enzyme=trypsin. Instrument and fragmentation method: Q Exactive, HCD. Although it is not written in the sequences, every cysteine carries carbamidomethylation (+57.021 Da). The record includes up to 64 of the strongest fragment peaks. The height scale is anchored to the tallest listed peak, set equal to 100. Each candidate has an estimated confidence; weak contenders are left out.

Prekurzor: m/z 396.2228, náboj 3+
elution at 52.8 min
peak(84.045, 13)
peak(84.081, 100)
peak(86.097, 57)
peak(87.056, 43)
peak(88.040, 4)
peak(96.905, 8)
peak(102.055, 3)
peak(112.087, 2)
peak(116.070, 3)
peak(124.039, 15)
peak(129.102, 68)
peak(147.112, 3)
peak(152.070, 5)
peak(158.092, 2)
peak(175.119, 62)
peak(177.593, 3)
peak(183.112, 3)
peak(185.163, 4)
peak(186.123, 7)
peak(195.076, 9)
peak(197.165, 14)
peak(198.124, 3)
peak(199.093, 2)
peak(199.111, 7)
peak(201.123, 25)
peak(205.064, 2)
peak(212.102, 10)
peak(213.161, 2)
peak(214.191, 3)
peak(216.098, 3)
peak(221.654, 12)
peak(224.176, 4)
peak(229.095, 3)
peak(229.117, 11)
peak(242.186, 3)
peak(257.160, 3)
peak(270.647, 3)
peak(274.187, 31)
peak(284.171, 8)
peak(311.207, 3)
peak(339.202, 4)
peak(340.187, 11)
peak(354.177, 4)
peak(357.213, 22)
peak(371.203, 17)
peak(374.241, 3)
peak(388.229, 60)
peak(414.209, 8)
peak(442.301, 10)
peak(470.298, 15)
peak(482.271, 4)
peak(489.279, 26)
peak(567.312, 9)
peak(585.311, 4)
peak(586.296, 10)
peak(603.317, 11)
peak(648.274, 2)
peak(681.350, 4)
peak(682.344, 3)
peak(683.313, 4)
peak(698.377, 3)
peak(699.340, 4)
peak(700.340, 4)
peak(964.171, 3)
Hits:
#1 KIDINNTNVR (confidence 0.99)
PTMs: none | Monoisotopic mass: 1185.6466 Da | Intensity explained: 70% | Specificity: one end was not made by the enzyme | Order taken from the database: K1-I2
Interpreted peaks:
immonium K-NH3: 84.081
immonium L/I: 86.097
immonium N: 87.056
immonium D: 88.040
immonium R-NH3: 112.087
y1-NH3: 158.092
y1: 175.119
internal ID-CO: 201.123
a2: 214.191
internal NT: 216.098
b2-H2O: 224.176
internal NN: 229.095
internal ID: 229.117
b2: 242.186
y2-NH3: 257.160
y2: 274.187
b3-H2O: 339.202
b3-NH3: 340.187
b3: 357.213
y3-NH3: 371.203
y3: 388.229
a4: 442.301
b4: 470.298
y4: 489.279
b5-NH3: 567.312
y5-H2O: 585.311
y5-NH3: 586.296
y5: 603.317
b6-NH3: 681.350
b6: 698.377
y6-H2O: 699.340
y6-NH3: 700.340